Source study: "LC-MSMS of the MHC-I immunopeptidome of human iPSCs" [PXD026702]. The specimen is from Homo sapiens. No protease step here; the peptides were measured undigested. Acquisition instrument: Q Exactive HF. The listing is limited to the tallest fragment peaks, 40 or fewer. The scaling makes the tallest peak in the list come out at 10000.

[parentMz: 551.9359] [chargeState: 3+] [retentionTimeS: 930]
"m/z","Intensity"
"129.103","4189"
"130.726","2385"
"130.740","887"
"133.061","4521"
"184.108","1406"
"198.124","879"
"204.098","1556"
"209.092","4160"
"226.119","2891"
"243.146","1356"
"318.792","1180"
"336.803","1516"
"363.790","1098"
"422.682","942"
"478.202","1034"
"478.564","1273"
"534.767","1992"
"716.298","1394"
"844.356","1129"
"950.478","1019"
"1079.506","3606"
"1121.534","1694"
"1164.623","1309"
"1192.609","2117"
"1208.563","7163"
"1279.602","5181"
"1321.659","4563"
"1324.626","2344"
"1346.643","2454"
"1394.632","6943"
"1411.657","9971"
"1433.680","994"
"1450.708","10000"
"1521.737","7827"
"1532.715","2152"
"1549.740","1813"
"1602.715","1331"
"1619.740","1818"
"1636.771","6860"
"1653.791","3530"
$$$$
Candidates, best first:
1. NKSLAEQRQHEEAN, probability 90%
PTMs: none
Calculated monoisotopic mass: 1652.7867 Da
Mass error: -0.5 ppm
Share of listed intensity explained: 47%
Cleavages seen: 5 of 13
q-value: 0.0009
Protein: PC4 and SFRS1-interacting protein (PSIP1, O75475)
Protein positions: 441-454
Taxon: Homo sapiens
Interpreted peaks:
133.061 → y1
204.098 → y2
226.119 → b2-17
243.146 → b2
1321.659 → b11
1324.626 → y11
1394.632 → y12-17
1411.657 → y12
1433.680 → b12-17
1450.708 → b12
1521.737 → b13
1653.791 → precursor